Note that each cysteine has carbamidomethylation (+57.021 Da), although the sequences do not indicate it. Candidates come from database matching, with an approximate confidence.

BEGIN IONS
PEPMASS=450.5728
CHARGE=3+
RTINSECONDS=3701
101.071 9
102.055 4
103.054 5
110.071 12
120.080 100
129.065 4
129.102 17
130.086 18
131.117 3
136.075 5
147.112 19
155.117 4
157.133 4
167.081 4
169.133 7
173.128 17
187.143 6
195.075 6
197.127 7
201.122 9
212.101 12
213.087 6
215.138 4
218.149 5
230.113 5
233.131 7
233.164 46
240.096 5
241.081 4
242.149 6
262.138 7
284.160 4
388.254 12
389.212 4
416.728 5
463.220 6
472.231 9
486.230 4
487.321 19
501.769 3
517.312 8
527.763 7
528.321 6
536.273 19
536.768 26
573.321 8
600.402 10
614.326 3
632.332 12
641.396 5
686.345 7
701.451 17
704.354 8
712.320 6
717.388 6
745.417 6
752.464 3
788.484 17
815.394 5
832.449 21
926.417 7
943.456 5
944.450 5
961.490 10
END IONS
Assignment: FIQESLDRVDK
Posterior probability: 0.99
Mass error: -1.6 ppm
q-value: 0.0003
Observed mass: 1348.697 Da
Assignments: imm F at 120.080, a(2) at 233.164, y(9)-NH3^2 at 536.768, y(7) at 832.449, b(9)-NH3^2 at 536.273, y(1) at 147.112, y(1)-NH3 at 130.086, y(1)-H2O at 129.102, y(5) at 632.332, y(8) at 961.490, imm Q at 101.071, y(4) at 517.312, y(2) at 262.138, int(IQ) at 242.149, y(6) at 745.417, b(7)-H2O at 815.394, y(7)^2 at 416.728, imm E at 102.055, int(DRVD) at 486.230, b(3) at 389.212, y(5)-H2O at 614.326
Likely co-fragmented peptide: LSTIVGLAK, charge 2, m/z 451.29; its peaks: b(2) at 201.122, y(2) at 218.149, y(4) at 388.254, y(5) at 487.321, y(6) at 600.402, y(7) at 701.451, y(8) at 788.484

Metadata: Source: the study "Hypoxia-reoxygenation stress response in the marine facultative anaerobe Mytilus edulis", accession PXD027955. The analysed material came from Mytilus edulis. Experimental condition: material: digestive gland mitochondria; extract: phosphoprotein enrichment; treatment: normoxic control. Proteolytic enzyme: trypsin. Measured on Q Exactive.